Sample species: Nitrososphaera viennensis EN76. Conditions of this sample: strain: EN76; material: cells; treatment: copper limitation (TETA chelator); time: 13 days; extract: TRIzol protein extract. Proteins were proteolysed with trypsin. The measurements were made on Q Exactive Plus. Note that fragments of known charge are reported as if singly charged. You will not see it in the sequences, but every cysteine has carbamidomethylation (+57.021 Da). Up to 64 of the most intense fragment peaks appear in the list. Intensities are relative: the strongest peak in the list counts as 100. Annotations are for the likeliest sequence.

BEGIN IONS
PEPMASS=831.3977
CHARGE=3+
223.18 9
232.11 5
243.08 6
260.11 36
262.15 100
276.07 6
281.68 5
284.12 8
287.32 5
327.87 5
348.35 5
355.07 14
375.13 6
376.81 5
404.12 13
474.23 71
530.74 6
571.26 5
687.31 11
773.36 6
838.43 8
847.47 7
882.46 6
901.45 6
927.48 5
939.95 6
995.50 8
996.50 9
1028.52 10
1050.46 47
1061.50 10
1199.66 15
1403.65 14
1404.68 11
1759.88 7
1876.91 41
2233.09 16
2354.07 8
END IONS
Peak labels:
  232.11 a(2)
  260.11 b(2)
  262.15 y(2)
  276.07 int(CD)
  375.13 b(3)
  404.12 int(CDQ)
  474.23 y(4)
  995.50 y(17)++
  1876.91 y(16)
  2233.09 y(19)
Peptide call: VCDQISDALLDEFLRQDPDSR
How sure: probable, 90%
Could also be: none
Elemental formula: C104H166N30O39S
Theoretical neutral mass: 2491.1649 Da
Bond coverage: 6 of 20
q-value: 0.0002
Species: Nitrososphaera viennensis
Measured neutral mass: 2491.171 Da